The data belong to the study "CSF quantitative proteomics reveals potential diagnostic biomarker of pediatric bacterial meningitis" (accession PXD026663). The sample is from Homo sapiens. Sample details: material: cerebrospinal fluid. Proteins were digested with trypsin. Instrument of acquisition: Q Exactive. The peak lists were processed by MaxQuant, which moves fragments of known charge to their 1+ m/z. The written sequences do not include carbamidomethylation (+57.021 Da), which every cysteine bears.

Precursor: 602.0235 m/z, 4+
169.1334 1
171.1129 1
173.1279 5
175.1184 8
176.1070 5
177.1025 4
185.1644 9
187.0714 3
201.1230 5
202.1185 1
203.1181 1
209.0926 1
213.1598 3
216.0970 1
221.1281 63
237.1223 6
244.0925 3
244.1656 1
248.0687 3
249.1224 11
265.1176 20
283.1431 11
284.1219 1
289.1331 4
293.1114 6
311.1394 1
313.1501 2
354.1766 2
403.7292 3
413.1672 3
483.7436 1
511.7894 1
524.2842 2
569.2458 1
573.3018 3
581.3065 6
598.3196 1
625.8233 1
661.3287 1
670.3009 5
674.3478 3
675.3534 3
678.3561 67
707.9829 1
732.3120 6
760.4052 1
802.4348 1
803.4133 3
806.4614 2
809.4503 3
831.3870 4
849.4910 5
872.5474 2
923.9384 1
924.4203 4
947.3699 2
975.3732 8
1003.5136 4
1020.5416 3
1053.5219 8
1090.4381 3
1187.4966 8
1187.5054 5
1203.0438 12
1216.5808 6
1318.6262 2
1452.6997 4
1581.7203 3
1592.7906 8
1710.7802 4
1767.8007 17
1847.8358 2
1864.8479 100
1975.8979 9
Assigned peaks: y_1+ 175.1184 | y_4+ 524.2842 | y_5+ 581.3065 | y_6+ 678.3561 | y_7+ 806.4614 | y_7++ 403.7292 | y_8++ 483.7436 | y_9+ 1053.5219 | y_10+ 1216.5808 | y_13+ 1581.7203 | y_14+ 1710.7802 | y_15+ 1767.8007 | y_16+ 1864.8479 | b_2+ 249.1224 | b_8+ 975.3732 | y_6-NH3+ 661.3287 | y_16-NH3+ 1847.8358 | y_16-H2O++ 923.9384 | y_16-NH3++ 924.4203 | y_17-H2O+ 1975.8979 | a_2+ 221.1281 | prec++ 1203.0438 | internal GE 187.0714 | internal E[Cation:Na]I-CO 237.1223 | internal SC 248.0687 | internal E[Cation:Na]I 265.1176 | internal FY-CO 283.1431 | internal EPG 284.1219 | internal CK 289.1331 | internal YE 293.1114 | internal FY 311.1394 | internal EPGE 413.1672
Peptide: TFYEPGEEITYSCKPGYVSR and a sodium ion in place of a proton (+21.982 Da), position not fixed by the fragments [highly likely, 90%]
Protein match: Beta-2-glycoprotein 1 (APOH, P02749); Position in protein: 39-58; Species: Homo sapiens